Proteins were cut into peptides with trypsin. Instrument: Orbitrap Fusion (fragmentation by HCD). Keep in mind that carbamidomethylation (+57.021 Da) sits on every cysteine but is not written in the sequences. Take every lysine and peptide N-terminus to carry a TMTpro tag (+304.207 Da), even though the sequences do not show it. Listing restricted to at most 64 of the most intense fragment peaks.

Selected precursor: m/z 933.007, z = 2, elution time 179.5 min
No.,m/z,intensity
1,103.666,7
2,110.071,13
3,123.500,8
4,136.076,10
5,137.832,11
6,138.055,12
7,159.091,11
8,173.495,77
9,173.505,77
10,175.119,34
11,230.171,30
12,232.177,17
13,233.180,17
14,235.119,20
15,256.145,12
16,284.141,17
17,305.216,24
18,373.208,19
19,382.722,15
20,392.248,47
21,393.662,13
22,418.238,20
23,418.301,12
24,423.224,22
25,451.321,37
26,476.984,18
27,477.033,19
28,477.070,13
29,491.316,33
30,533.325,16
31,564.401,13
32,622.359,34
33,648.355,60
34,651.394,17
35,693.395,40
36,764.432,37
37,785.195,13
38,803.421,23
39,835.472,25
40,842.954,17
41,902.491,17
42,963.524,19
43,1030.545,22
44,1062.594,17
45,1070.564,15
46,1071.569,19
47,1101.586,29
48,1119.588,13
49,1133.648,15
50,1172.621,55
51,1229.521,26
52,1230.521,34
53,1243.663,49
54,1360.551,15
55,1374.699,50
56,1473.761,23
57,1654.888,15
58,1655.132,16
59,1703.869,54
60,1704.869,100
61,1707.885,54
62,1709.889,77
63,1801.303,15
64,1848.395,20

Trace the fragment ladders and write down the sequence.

The neutral mass calculated from the precursor m/z 933.007 and charge 2+ is 1863.999 Da.

y series from the C-terminal end, starting value H2O + H+ (19.018):
y1 175.119: +156.101 = R
y(n) 803.421: +628.302 = a gap, not read here
y(n) 902.491: +99.070 = V
y(n) 1030.545: +128.054 = Q
y(n) 1101.586: +71.041 = A
y(n) 1172.621: +71.035 = A
y(n) 1243.663: +71.042 = A
y(n) 1374.699: +131.036 = M
y(n) 1473.761: +99.062 = V
Whole peptide (MH+) minus the last y ion: 391.25 = S with the terminal +304.21

b ladder, starting at 1.007 for a proton, read from the N-terminus:
b1 392.248: +391.241 = S with the terminal +304.21
b2 491.316: +99.068 = V
b3 622.359: +131.043 = M
b4 693.395: +71.036 = A
b5 764.432: +71.037 = A
b6 835.472: +71.040 = A
b7 963.524: +128.052 = Q
b8 1062.594: +99.070 = V
b9 1133.648: +71.054 = A

From b 1133.648, y 175.119 and the neutral mass: 557.25 = a gap, not read here

Reading, N- to C-terminus: SVMAAAQVA<557.25>R (unresolved stretches are given as masses).

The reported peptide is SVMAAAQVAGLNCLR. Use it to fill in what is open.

GLNC[Carbamidomethyl]L weighs 557.263, for the gap of 557.25.
Total: 1863.998 Da calculated, 1863.999 Da from the precursor.

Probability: 99%
Peak labels:
- y1, 175.12
- whole tag, 305.22
- b1, 392.25
- b2, 491.32
- b3, 622.36
- b4, 693.40
- b5, 764.43
- y7, 803.42
- b6, 835.47
- y8, 902.49
- b7, 963.52
- y9, 1030.55
- b8, 1062.59
- y10, 1101.59
- b9, 1133.65
- y11, 1172.62
- y12, 1243.66
- y13, 1374.70
- y14, 1473.76